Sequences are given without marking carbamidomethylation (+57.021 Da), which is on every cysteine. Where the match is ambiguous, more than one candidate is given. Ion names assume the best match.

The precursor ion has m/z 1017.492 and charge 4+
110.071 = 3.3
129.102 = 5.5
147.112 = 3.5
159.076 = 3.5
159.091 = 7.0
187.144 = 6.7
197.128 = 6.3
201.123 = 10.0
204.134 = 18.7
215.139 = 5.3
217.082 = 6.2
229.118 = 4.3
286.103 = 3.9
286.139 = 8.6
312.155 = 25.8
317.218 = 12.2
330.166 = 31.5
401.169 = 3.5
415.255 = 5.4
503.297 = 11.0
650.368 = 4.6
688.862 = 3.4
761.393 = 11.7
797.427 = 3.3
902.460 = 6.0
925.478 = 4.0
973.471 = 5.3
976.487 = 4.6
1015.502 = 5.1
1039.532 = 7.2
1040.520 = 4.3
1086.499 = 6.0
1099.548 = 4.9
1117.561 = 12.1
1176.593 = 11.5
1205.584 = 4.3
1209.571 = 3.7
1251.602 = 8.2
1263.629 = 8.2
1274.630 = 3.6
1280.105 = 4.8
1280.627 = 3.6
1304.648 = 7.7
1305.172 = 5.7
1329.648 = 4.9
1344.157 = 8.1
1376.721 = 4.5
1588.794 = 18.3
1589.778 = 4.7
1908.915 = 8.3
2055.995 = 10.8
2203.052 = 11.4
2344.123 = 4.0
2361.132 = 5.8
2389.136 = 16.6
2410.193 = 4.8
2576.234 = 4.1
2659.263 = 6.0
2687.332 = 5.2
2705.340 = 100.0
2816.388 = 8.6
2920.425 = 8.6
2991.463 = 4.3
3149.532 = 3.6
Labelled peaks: 2705.340 = y24, 330.166 = b3, 312.155 = b3-18, 204.134 = y2, 1588.794 = y13, 317.218 = y3, 1176.593 = y9, 503.297 = y4, 201.123 = internal-LS, 2920.425 = y26, 2816.388 = y25-17, 286.139 = internal-DLG, 1263.629 = y10, 1344.157 = y24-18^2, 1304.648 = y23^2, 1039.532 = y8, 159.091 = Imm-W, 187.144 = a2, 197.128 = b2-18, 217.082 = internal-TD, 902.460 = y24^3, 129.102 = y1-18, 215.139 = b2, 2687.332 = y24-18, 1280.105 = b26-17^2, 2410.193 = y21, 650.368 = y5, 1376.721 = y11, 1205.584 = y21^2, 2991.463 = y27, 229.118 = internal-DL, 2576.234 = b26, 925.478 = y7, 3149.532 = y29, 401.169 = internal-DLGD, 147.112 = y1, 159.076 = internal-SA, 688.862 = y11^2, 110.071 = Imm-H, 797.427 = y6
Proposed peptide: LTDLGDSSESAASQPPTPRPDSPATPDLSHNQFFWLGK
Match probability: 99%
Calculated monoisotopic mass: 4065.9345 Da; Explained intensity: 72%; Bonds covered: 21 of 37; Order not fixed by the main ion series: L1-T2, L4-E9, S10-A11, S13-Q14, P16-T17, P18-T25

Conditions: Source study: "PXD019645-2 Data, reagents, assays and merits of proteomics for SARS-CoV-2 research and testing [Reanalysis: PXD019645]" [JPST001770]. Proteins were proteolysed with trypsin. Source instrument: Orbitrap Fusion Lumos.